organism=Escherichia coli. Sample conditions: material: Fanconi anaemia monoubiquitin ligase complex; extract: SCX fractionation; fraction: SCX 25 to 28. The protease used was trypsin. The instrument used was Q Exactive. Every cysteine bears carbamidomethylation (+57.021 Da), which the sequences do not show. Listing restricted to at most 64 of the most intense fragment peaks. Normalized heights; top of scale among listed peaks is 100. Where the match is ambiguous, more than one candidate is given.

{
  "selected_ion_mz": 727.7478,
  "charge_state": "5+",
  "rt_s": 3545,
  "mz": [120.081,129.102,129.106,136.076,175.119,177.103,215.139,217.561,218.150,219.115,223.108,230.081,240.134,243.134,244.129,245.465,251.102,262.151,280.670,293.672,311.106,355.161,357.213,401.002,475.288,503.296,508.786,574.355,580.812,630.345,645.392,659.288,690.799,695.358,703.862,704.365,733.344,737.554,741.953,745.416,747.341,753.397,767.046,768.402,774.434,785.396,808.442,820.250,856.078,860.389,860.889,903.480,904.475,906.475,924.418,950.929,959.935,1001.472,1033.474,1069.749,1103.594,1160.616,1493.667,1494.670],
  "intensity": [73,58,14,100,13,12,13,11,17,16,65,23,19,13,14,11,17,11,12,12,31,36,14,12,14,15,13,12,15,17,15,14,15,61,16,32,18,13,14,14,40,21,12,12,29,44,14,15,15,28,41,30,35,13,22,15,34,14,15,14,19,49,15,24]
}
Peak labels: 120.081 = imm F | 129.102 = y1-H2O | 136.076 = imm Y | 177.103 = a2 | 215.139 = int(IE-CO) | 218.150 = y2 | 243.134 = int(IE) | 244.129 = int(VGS) | 311.106 = int(YM[Oxidation]) | 355.161 = int(PEQ) | 357.213 = int(VEK) | 475.288 = y4 | 503.296 = b5 | 508.786 = y9 2+ | 574.355 = y5 | 580.812 = y11 2+ | 630.345 = y12 2+ | 645.392 = y6 | 690.799 = b12 2+ | 703.862 = y13 2+ | 747.341 = b13 2+ | 753.397 = y14-CH4SO 2+ | 774.434 = y7 | 785.396 = y14 2+ | 860.389 = b15 2+ | 860.889 = b15 2+ 13C | 903.480 = y8 | 904.475 = y8 13C | 924.418 = b16 2+ | 950.929 = b17-H2O 2+ | 959.935 = b17 2+ | 1033.474 = b18 2+ | 1103.594 = y10 | 1160.616 = y11 | 1493.667 = b13 | 1494.670 = b13 13C
Sequence: GFKGIM[Oxidation]EGEYDHLPEQAFYM[Oxidation]VGSIEEAVEKAK (near certain)
Molecular formula: C162H244N38O53S2; Theoretical neutral mass: 3633.7007 Da; Error: +0.5 ppm; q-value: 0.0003; Organism: Escherichia coli; Neutral mass: 3633.703 Da; Residues the ladder does not order: G1-I5, M6-H12, P14-E15, E29-K30, A31-K32